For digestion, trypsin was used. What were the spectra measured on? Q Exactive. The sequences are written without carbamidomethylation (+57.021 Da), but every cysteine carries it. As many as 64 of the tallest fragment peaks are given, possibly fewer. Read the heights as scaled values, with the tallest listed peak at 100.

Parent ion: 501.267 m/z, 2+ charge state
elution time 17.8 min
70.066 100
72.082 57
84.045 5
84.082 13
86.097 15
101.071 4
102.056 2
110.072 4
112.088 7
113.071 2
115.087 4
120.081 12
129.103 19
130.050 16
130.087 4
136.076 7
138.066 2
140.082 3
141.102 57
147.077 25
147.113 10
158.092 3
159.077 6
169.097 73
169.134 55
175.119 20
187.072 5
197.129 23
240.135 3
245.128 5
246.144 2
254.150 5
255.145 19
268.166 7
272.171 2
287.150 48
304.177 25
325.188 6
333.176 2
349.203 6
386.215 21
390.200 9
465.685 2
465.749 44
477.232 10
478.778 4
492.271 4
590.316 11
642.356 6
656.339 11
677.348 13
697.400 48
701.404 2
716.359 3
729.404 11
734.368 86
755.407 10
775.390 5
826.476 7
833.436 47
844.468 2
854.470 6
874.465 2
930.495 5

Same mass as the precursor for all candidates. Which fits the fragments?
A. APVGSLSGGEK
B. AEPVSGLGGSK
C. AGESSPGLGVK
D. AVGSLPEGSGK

(A)
b and y ion matches: 13 for A, 3 for B, 3 for C and 4 for D.

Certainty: near certain, 99%
Ion assignments: {"P immonium": 70.07, "V immonium": 72.08, "E-H2O immonium": 84.05, "K-NH3 immonium": 84.08, "L/I immonium": 86.10, "E immonium": 102.06, "y1-H2O": 129.10, "y1-NH3": 130.09, "a2": 141.10, "y1": 147.11, "internal-GE-CO": 159.08, "b2": 169.10, "internal-PV-CO": 169.13, "internal-GE": 187.07, "internal-PV": 197.13, "internal-PVG": 254.15, "b3": 268.17, "y6-NH3 2+": 287.15, "b4": 325.19, "y3": 333.18, "y4": 390.20, "y10 2+": 465.75, "y5": 477.23, "y6": 590.32, "y7": 677.35, "y8-H2O": 716.36, "y8": 734.37, "y9": 833.44, "y10": 930.50}